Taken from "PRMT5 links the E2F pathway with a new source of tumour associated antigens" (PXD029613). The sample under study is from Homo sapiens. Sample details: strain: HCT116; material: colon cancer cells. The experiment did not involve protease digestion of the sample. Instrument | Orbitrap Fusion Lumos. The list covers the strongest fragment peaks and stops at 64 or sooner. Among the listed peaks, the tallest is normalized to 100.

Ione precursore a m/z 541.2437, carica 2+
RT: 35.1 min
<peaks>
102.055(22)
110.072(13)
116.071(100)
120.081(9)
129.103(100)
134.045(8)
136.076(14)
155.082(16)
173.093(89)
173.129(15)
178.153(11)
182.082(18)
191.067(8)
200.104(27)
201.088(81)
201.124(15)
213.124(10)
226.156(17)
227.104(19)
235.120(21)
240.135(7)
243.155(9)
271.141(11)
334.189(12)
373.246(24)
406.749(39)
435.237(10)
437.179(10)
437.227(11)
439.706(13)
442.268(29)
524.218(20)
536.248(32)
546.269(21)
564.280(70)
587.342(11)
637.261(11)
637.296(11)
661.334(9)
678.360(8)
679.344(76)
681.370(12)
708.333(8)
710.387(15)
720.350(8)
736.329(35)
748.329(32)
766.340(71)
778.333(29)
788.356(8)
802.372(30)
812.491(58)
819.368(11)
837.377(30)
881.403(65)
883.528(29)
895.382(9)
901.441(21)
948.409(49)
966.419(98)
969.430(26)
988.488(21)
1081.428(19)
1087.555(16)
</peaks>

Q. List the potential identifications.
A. AESDPHVTEP [very high]

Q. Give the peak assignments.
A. y1 at 116.071 | y6 at 679.344 | y8 at 881.403 | b2 at 201.088 | b6 at 637.261 | b7 at 736.329 | b8 at 837.377 | b9 at 966.419 | y2-H2O at 227.104 | y5-H2O at 564.280 | y6-H2O at 661.334 | b8-H2O at 819.368 | b9-H2O at 948.409 | a2 at 173.093 | a7 at 708.333 | int VT-CO at 173.129 | int VT at 201.124 | int PH at 235.120 | int PHV at 334.189 | int PHVT at 435.237 | int SDPH at 437.179 | E immonium at 102.055 | H immonium at 110.072

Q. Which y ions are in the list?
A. y1, y6 and y8.

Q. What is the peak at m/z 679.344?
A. Assignment for m/z 679.344: y6, i.e. the last 6 residues (PHVTEP), charge 1+.

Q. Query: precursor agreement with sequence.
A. From the calculated m/z, 541.2435, an error of +0.4 ppm follows.

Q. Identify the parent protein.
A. Anion exchange protein 2 (SLC4A2, P04920), residues 459 to 468.